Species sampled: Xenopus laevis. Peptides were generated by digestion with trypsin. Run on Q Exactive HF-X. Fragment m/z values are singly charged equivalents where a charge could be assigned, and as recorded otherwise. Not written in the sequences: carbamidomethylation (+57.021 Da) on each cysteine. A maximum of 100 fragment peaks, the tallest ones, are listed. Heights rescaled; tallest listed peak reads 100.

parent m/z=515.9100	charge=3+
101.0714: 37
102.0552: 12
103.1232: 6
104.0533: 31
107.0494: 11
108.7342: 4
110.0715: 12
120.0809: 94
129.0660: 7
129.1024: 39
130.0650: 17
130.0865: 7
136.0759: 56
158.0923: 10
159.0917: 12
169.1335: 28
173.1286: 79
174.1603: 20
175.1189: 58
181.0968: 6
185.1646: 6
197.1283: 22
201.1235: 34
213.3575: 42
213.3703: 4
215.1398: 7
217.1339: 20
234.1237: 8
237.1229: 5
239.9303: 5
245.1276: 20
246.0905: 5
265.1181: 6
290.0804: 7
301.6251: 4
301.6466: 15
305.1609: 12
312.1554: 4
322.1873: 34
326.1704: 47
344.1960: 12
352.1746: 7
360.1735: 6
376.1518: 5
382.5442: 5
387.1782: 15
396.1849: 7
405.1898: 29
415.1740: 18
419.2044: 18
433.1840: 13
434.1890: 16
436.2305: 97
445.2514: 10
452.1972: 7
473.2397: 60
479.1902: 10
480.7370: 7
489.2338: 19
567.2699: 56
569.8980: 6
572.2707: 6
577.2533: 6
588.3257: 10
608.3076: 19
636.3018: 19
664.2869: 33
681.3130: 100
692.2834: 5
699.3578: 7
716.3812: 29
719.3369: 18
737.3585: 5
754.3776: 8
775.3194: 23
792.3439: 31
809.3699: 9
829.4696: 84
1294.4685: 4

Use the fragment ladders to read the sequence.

The precursor m/z of 515.9100 at charge 3+ translates to a neutral mass of 1544.708 Da.

From a start of water plus a proton (19.018), the y ions read from the C-terminal end:
y1 175.1189: +156.1011 = R
y2 322.1873: +147.0684 = F
y3 436.2305: +114.0432 = N
y4 567.2699: +131.0394 = M
y5 681.3130: +114.0431 = N
y6 809.3699: +128.0569 = Q
Subtracting the last y ion from MH+: 736.35 = a gap (residues unknown)

b series | from N-terminus | start H+ (1.007):
b2 245.1276: +244.1203 = tentatively F + P, or L/I + M, order unknown
b3 344.1960: +99.0684 = V
b4 473.2397: +129.0437 = E
b5 636.3018: +163.0621 = Y

From b 636.3018, y 809.3699 and the neutral mass: 101.05 = T

Putting the steps together: [244.1203]VEYTQNMNFR. This is not a full sequence.

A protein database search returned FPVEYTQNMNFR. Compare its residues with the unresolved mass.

Gap 244.1203 -> FP (244.121)
The whole peptide comes to 1544.708 Da, against 1544.708 measured.

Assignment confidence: confident, 98%
Ion assignments: immonium Q = 101.0714, immonium E = 102.0552, immonium M = 104.0533, immonium F = 120.0809, immonium Y = 136.0759, y1-NH3 = 158.0923, int. PV-CO = 169.1335, y1 = 175.1189, int. PV = 197.1283, a2 = 217.1339, int. YT-CO = 237.1229, b2 = 245.1276, int. NM = 246.0905, int. YT = 265.1181, y2-NH3 = 305.1609, y2 = 322.1873, int. PVE = 326.1704, b3 = 344.1960, y6 2+ = 405.1898, y3-NH3 = 419.2044, y3 = 436.2305, b4 = 473.2397, int. PVEY = 489.2338, y4 = 567.2699, a5 = 608.3076, b5 = 636.3018, y5-NH3 = 664.2869, y5 = 681.3130, b6-H2O = 719.3369, y6-NH3 = 792.3439, y6 = 809.3699